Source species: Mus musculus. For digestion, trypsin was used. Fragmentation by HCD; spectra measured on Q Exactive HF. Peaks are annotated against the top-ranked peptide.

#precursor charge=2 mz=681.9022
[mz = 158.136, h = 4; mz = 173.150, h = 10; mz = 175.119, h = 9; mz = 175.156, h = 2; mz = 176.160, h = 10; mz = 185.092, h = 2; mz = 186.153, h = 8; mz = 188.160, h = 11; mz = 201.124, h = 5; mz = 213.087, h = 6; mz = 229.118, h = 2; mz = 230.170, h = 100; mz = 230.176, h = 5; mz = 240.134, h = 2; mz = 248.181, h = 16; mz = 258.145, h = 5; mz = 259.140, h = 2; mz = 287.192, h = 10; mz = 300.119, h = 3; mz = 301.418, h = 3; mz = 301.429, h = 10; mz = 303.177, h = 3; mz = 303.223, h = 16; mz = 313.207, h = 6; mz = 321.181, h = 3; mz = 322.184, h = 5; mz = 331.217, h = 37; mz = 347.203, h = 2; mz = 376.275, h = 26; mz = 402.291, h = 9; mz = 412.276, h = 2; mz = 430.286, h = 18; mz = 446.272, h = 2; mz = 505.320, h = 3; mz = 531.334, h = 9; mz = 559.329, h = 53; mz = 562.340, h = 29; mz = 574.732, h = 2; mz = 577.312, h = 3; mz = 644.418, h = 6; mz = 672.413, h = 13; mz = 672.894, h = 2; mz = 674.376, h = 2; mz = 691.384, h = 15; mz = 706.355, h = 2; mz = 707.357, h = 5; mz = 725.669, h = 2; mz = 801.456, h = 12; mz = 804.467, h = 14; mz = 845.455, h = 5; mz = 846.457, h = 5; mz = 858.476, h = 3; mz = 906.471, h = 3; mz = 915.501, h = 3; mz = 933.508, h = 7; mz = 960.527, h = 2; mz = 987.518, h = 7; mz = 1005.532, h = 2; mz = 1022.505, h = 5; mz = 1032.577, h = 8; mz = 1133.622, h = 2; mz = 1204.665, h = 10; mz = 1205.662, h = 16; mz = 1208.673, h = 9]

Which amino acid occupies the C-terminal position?
Lysine, written K.

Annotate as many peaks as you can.
whole tag: 230.170
b3: 559.329
b1: 331.217
y3: 562.340
y1: 376.275
b2: 430.286
a1: 303.223
y4: 691.384
y5: 804.467
b4: 672.413
b5: 801.456
a2: 402.291
a3: 531.334
y7: 1032.577
y6: 933.508
b7: 987.518
a4: 644.418
internal VE-CO: 201.124
y6-H2O: 915.501
b6: 858.476
y2: 505.320
internal VE: 229.118
parent-H2O(2+): 672.894
b2-H2O: 412.276

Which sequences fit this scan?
{"(tmt)-TVEIEGEK(tmt)": "near certain, 99%"}

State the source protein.
Ras-related protein Rab-33A (Rab33a, P97950), residues 77 to 84.

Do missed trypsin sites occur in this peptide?
No missed sites.